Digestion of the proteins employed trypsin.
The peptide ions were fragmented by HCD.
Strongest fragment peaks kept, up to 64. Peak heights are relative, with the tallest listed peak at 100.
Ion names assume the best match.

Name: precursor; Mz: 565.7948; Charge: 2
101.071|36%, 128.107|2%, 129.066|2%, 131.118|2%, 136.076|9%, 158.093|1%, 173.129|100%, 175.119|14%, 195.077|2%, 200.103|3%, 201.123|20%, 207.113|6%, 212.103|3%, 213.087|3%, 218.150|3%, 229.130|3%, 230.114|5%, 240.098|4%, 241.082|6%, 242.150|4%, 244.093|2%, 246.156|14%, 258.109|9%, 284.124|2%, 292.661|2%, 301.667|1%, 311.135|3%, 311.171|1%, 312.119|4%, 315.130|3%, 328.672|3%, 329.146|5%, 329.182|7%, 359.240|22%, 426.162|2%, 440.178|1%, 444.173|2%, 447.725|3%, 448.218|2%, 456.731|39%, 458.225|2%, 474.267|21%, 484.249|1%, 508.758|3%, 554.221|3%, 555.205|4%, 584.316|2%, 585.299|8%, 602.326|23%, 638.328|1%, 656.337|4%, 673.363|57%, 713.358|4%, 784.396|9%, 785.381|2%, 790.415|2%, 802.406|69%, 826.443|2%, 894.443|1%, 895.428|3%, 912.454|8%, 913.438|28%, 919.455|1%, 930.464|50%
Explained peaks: y(1) = 175.12 | y(2) = 246.16 | y(3) = 359.24 | y(4) = 474.27 | y(5) = 602.33 | y(5)²⁺ = 301.67 | y(6) = 673.36 | y(7) = 802.41 | y(8) = 930.46 | b(2) = 201.12 | b(3) = 329.18 | b(4) = 458.23 | y(1)-NH3 = 158.09 | y(2)-NH3 = 229.13 | y(5)-H2O = 584.32 | y(5)-NH3 = 585.30 | y(5)-H2O²⁺ = 292.66 | y(6)-NH3 = 656.34 | y(6)-NH3²⁺ = 328.67 | y(7)-H2O = 784.40 | y(7)-NH3 = 785.38 | y(8)-H2O = 912.45 | y(8)-NH3 = 913.44 | y(8)-H2O²⁺ = 456.73 | b(3)-H2O = 311.17 | a(2) = 173.13 | internal AQ = 200.10 | internal QE-CO = 230.11 | internal QE-H2O = 240.10 | internal LQ = 242.15 | internal QD = 244.09 | internal QE = 258.11 | internal QEA-H2O = 311.14 | internal AQD = 315.13 | internal QEA = 329.15 | internal EAQD = 444.17 | immonium Q = 101.07
Proposed peptide: SLQEAQDIAR
P(correct): 99%
Mods: none | Chemical formula: C46H79N15O18 | Calculated monoisotopic mass: 1129.5728 Da | Mass error: +2.0 ppm | Backbone bonds with an ion: 8 of 9 | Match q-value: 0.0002 | Observed mass: 1129.575 Da